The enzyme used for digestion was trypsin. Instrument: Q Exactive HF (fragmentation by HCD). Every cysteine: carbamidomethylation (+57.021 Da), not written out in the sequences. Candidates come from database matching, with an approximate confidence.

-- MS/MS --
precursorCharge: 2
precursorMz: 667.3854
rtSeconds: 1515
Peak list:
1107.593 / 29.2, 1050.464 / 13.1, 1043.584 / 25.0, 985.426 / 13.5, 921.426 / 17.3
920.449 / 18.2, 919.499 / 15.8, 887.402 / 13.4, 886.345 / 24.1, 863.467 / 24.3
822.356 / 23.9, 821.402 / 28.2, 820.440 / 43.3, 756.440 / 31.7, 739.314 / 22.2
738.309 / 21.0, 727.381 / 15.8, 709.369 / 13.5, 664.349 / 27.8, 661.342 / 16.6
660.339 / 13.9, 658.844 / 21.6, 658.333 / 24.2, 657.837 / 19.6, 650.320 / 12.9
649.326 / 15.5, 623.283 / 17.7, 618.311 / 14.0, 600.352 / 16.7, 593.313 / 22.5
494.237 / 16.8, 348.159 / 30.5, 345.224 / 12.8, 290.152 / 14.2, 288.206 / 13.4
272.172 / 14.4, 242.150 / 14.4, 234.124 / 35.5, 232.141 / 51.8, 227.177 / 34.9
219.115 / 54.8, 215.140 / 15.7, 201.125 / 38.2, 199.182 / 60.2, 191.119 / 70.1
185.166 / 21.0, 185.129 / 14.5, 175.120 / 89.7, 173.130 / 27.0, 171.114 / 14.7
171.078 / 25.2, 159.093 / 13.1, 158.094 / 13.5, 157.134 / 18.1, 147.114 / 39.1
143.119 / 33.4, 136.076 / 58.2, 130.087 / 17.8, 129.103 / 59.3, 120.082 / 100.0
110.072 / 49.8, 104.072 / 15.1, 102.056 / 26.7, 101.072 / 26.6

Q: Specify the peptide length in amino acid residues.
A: Its length is 12 residues.

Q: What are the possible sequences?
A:
#1 ILSTVK[Formyl]ATM[Oxidation]LGR	fairly confident, 90%

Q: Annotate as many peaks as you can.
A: 175.120: y1; 232.141: y2; 345.224: y3; 593.313: y5; 664.349: y6; 820.440: y7; 919.499: y8; 1107.593: y10; 227.177: b2; 158.094: y1-NH3; 600.352: y6-CH4SO; 756.440: y7-CH4SO; 199.182: a2